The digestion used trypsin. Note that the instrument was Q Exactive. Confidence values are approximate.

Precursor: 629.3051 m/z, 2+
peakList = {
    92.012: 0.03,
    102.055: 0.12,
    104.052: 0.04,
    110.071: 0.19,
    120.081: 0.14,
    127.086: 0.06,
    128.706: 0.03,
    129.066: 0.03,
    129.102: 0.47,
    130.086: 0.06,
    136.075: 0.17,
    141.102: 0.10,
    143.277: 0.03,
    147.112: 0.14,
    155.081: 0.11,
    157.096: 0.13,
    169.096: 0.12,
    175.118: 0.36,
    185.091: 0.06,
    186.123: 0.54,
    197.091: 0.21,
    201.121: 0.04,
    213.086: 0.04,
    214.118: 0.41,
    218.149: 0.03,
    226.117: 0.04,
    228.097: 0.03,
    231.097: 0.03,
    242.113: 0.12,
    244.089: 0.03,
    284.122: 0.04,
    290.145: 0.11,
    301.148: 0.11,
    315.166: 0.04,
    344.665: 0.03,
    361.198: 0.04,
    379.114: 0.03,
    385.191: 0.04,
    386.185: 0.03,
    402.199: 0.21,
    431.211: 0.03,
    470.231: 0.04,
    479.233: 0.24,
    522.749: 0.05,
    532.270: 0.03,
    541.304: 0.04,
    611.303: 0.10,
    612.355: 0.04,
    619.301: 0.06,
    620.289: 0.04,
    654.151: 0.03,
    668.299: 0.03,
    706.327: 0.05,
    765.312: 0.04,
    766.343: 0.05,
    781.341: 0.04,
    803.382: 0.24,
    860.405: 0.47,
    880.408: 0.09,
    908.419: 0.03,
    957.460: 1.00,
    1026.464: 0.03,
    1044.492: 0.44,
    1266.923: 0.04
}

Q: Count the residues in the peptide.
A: Residue count: 12.

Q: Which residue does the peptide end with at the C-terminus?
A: R, that is, arginine.

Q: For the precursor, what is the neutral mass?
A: (m/z − 1.00728) × 2 = 1256.596 Da.

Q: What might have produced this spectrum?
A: NVSPGPSSIEDR
Probability correct: 99%

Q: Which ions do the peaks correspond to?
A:
- 175.118: y1
- 290.145: y2
- 532.270: y4
- 619.301: y5
- 706.327: y6
- 803.382: y7
- 402.199: y7++
- 860.405: y8
- 957.460: y9
- 479.233: y9++
- 1044.492: y10
- 522.749: y10++
- 214.118: b2
- 301.148: b3
- 344.665: y6-H2O++
- 470.231: y9-H2O++
- 197.091: b2-NH3
- 284.122: b3-NH3
- 186.123: a2
- 127.086: int PG-CO
- 155.081: int PG
- 157.096: int SP-CO
- 185.091: int SP
- 201.121: int SI
- 242.113: int SPG
- 102.055: imm(E)

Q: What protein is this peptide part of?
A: Coatomer subunit alpha (MEDL_15954, A0A8S3R8A1), residues 224 to 235; number of other genes with the same peptide: 1.

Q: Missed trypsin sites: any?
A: No missed sites.